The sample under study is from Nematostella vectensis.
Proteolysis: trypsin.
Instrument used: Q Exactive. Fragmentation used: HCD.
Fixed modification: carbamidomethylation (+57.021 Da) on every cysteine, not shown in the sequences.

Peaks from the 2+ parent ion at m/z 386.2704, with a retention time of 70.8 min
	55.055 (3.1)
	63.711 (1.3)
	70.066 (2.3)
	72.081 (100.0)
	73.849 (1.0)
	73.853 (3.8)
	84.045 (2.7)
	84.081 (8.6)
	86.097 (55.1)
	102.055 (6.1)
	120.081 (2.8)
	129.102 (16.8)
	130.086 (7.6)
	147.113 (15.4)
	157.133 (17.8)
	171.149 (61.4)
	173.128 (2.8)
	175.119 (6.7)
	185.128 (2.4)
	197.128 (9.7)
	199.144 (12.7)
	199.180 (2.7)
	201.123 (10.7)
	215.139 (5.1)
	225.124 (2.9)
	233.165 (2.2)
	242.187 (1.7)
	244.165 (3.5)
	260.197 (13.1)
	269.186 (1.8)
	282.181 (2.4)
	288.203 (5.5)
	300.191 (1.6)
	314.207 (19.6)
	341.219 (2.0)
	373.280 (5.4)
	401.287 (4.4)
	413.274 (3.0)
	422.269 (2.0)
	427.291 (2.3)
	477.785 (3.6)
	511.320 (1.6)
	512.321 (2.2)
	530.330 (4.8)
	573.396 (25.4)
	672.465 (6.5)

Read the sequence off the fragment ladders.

The precursor at m/z 386.2704, charge 2+, has a neutral mass of 770.526 Da.

The y series goes from the C-terminus, and its starting value is water plus a proton (19.018):
y1 147.113: +128.095 = K
y2 260.197: +113.084 = L/I
y3 373.280: +113.083 = L/I
y5 573.396: +200.116 = a gap (could be L/I + S, or T + V, in either order)
y6 672.465: +99.069 = V
Last y ion to whole peptide (MH+): 99.07 = V

Putting the steps together: VV(200.116 Da)LLK. This is not a full sequence. L = Leu or Ile.

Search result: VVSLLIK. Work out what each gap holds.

200.116: SL, 200.116 by calculation
The whole peptide comes to 770.527 Da, against 770.526 measured.

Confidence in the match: 99%
Ion assignments: 147.113 (y1), 260.197 (y2), 373.280 (y3), 573.396 (y5), 672.465 (y6), 199.144 (b2), 129.102 (y1-H2O), 130.086 (y1-NH3), 242.187 (y2-H2O), 171.149 (a2), 173.128 (internal SL-CO), 201.123 (internal SL), 282.181 (internal VSL-H2O), 300.191 (internal VSL), 314.207 (internal SLL), 413.274 (internal VSLL), 427.291 (internal SLLI), 72.081 (V immonium), 84.081 (K-NH3 immonium), 86.097 (L/I immonium)